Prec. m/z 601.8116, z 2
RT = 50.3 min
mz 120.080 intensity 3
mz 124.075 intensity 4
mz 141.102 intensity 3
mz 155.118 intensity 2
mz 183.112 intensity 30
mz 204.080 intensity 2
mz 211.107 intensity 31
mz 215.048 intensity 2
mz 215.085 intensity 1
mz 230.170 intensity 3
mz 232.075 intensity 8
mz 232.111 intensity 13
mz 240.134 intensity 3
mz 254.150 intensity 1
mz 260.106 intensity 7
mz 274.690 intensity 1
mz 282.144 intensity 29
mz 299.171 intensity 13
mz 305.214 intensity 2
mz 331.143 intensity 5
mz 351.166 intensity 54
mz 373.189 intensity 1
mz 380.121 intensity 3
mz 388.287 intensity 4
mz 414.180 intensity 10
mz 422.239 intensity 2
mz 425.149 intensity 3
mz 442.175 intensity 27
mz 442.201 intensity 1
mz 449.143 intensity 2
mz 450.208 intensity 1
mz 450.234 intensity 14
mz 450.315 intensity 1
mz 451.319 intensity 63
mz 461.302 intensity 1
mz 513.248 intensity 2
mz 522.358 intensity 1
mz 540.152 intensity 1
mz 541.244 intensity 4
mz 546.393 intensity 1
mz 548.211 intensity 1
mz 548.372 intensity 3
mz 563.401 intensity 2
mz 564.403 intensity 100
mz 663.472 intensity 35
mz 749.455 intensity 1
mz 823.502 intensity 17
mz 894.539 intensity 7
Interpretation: [Acetyl]-S[Phospho]VAC[Carbamidomethyl]VLK[TMTpro] (confidence 99%)
PTMs: acetylation on the N-terminus, phosphorylation on S1, carbamidomethylation on C4 and a TMTpro tag on K7 | Formula: C43[13C]7H89N10[15N]2O17PS | Calculated mass: 1201.6103 Da | Precursor mass error: -1.3 ppm | Bonds covered: 5 of 6 | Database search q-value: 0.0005 | Protein match: Pumilio homolog 1 (PUM1, Q14671) | Position in protein: 2-8
Peak labels:
* 564.403 = y2+
* 451.319 = y1+
* 663.472 = y3+
* 211.107 = b2-H3PO4+
* 282.144 = b3-H3PO4+
* 442.175 = b4-H3PO4+
* 823.502 = y4+
* 232.111 = int C[Carbamidomethyl]V-CO
* 232.075 = int AC[Carbamidomethyl]
* 260.106 = int C[Carbamidomethyl]V
* 894.539 = y5+
* 331.143 = int VAC[Carbamidomethyl]
* 541.244 = b5-H3PO4+
* 380.121 = b3+
* 305.214 = whole tag
* 204.080 = int AC[Carbamidomethyl]-CO
* 546.393 = y2-H2O+
* 540.152 = b4+
* 373.189 = int C[Carbamidomethyl]VL

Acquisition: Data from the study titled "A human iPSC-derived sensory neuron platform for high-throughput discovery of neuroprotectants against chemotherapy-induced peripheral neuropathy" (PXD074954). Sample organism: Homo sapiens. Proteins were proteolysed with trypsin. Instrument = Orbitrap Ascend; fragmentation = HCD.